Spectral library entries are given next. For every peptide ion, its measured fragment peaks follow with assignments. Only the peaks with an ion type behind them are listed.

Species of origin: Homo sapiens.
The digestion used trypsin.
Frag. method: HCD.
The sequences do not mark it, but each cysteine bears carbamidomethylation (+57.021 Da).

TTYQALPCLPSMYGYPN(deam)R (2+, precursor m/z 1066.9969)
101.071 71 imm. Q
136.076 404 imm. Y
175.120 224 y1
185.092 126 b2-H2O
185.128 72 internal AL
200.103 119 internal QA
203.103 83 b2
290.146 81 y2
292.129 333 internal YQ
313.184 78 internal QAL
348.155 104 b3-H2O
363.166 171 internal YQA
370.172 87 y3-NH3
371.174 116 internal LPC
387.198 267 y3
393.178 73 internal TYQ
464.212 61 internal TYQA
547.251 95 b5-H2O
565.260 141 b5
607.282 97 y5
1085.468 273 y9
1198.565 59 y10
1455.638 999 y12
1568.722 89 y13
Estimated probability: 99%

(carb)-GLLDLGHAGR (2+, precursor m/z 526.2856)
110.072 308 imm. H
112.087 53 imm. R-NH3
143.118 259 internal LG-CO
158.092 41 y1-NH3
171.113 170 internal LG
175.119 266 y1
186.124 270 a2
195.088 197 internal GH
201.123 130 internal LD-CO
209.103 168 internal HA
214.119 999 b2
229.118 179 internal LD
232.140 168 y2
249.133 143 y5²⁺
303.177 302 y3
305.674 167 y6²⁺
308.171 73 internal LGH
327.202 71 b3
342.202 185 internal LLD
363.190 55 y7²⁺
399.223 59 internal LDLG
419.730 71 y8²⁺
423.200 47 internal DLGH
440.236 186 y4
442.230 42 b4
497.258 870 y5
610.341 799 y6
725.369 708 y7
838.455 324 y8
Estimated probability: 99%

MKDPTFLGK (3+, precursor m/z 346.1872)
120.081 659 imm. F
129.103 568 y1-H2O
130.087 115 y1-NH3
147.113 204 y1
171.113 85 internal LG
186.125 107 y2-H2O
187.108 42 y2-NH3
204.135 999 y2
244.130 68 internal KD
260.141 54 b2
317.219 558 y3
375.171 92 b3
464.290 409 y4
662.390 80 y6
Estimated probability: 99%

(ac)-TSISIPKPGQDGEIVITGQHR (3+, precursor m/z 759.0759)
175.120 143 y1
213.087 260 b2-H2O
226.156 263 internal PK
326.173 201 b3-H2O
356.201 175 y6²⁺
405.734 95 y7²⁺
413.205 387 b4-H2O
497.259 297 y4
526.293 132 b10²⁺
598.309 657 y5
711.391 802 y6
753.409 148 parent-NH3³⁺
753.893 528 y14²⁺
866.465 999 y16²⁺
923.011 188 y17²⁺
923.529 247 b9
966.515 307 y18²⁺
1023.069 68 y19²⁺
1109.610 150 y10
1334.682 120 b13-H2O
1335.664 68 b13-NH3
1352.688 73 b13
1506.772 243 y14
Estimated probability: 99%

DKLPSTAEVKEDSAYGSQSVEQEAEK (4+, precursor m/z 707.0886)
101.071 161 imm. Q
129.102 441 y1-H2O
136.076 890 imm. Y
226.118 230 b2-H2O
244.129 355 b2
339.202 268 b3-H2O
347.192 184 y3
357.212 498 b3
476.234 175 y4
587.272 169 y5-NH3
604.290 272 y5
715.324 168 y6-H2O
733.338 999 y6
736.370 458 b14²⁺
817.896 179 b15²⁺
832.403 413 y7
846.407 223 b16²⁺
889.932 118 b17²⁺
919.438 998 y8
941.484 185 b9
988.960 149 b19-NH3²⁺
Estimated probability: 99%